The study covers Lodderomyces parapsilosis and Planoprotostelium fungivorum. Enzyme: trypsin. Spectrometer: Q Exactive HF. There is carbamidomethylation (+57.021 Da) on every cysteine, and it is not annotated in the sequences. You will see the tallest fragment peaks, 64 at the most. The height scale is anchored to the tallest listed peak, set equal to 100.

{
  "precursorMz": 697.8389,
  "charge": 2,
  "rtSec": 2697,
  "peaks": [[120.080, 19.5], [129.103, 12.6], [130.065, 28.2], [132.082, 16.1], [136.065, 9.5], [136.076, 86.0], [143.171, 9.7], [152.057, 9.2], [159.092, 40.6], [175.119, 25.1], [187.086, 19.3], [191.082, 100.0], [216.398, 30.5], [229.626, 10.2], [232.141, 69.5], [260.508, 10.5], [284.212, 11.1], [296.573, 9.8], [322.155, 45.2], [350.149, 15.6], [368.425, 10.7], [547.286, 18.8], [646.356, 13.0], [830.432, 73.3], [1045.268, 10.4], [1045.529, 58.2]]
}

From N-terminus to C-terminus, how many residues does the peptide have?
13 amino acid residues.

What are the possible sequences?
YWGGTPSVTVDGR
ID confidence: high

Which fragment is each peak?
136.076 is imm. Y | 830.432 is y8 | 232.141 is y2 | 1045.529 is y11 | 322.155 is a2 | 159.092 is imm. W | 175.119 is y1 | 547.286 is y5 | 350.149 is b2 | 646.356 is y6

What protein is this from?
Uncharacterized protein (PROFUN_00131, A0A2P6P0T2, Planoprotostelium fungivorum), residues 315 to 327 (shared; other genes: 3).